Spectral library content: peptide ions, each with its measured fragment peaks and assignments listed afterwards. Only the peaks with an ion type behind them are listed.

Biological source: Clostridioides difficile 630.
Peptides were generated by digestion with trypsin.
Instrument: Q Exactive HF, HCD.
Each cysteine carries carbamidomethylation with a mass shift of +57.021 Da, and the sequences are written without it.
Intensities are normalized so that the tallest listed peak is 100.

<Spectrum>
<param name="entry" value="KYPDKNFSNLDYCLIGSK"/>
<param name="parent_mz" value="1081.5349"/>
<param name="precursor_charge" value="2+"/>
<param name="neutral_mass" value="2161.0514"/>
<m_z>129.103 130.086 136.076 147.113 213.087 234.145 244.130 262.120 273.155 274.154 291.167 341.182 376.151 404.251 439.131 455.227 504.245 517.336 602.292 632.343 677.362 689.329 840.428 893.459 927.443 927.946 935.955 936.452 955.455 1017.503 1068.530 1073.028 1182.581 1252.604 1269.619 1322.647 1416.668 1485.681 1530.740 1531.739 1658.831 1871.897</m_z>
<I>100 6 13 15 5 20 6 3 4 4 71 27 4 41 5 12 23 16 6 5 16 4 31 4 6 15 40 73 24 6 13 12 12 4 29 12 21 6 12 16 6 13</I>
<label>"y1-H2O" "y1-NH3" "immonium Y" "y1" "int PD" "y2" "int DK" "int NF" "y3-H2O" "b2-H2O" "y3" "int PDK" "int YPD" "y4" "int DYC" "int PDKN" "b4" "y5" "int PDKNF" "b5" "y6" "int PDKNFS" "y7" "b7" "b15-H2O++" "b15-NH3++" "y16++" "b15++" "y8" "y17++" "y9" "parent-NH3++" "y10" "y11-NH3" "y11" "b11" "y12" "b12" "y13" "y13 isotope" "y14" "b15"</label>
</Spectrum>
Conf.: almost certain, 99%